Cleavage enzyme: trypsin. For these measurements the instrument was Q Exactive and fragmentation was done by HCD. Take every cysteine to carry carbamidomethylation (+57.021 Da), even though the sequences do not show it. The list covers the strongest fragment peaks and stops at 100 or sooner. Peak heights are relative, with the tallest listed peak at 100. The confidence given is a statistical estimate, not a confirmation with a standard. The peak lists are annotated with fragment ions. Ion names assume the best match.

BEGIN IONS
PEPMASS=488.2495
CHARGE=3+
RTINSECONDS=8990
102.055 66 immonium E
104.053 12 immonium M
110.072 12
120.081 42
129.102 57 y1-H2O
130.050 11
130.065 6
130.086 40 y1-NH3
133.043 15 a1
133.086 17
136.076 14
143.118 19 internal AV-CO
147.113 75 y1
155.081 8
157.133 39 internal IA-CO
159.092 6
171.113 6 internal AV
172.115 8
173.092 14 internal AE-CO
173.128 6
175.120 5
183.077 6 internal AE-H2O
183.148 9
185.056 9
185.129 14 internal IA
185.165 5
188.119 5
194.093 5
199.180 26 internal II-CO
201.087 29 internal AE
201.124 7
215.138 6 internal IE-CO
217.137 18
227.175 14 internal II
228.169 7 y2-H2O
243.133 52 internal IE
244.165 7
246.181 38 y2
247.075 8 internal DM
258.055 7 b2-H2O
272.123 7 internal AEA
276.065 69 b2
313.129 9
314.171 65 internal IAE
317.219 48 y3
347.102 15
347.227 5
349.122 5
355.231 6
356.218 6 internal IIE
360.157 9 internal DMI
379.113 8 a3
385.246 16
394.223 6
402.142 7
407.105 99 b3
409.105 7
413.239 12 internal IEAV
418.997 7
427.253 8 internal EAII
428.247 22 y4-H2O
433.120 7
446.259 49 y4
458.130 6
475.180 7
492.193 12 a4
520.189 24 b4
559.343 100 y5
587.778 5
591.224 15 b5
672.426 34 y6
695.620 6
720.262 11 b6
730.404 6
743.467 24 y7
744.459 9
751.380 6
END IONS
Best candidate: CDMIAEAIIEAVK (99%)
Formula: C62H107N15O21S2; Calculated mass: 1461.7207 Da; Precursor error: +4.1 ppm; Share of listed intensity explained: 78%; Bond coverage: 11 of 12; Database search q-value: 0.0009; Observed mass: 1461.727 Da; Order not shown by the fragments: C1-D2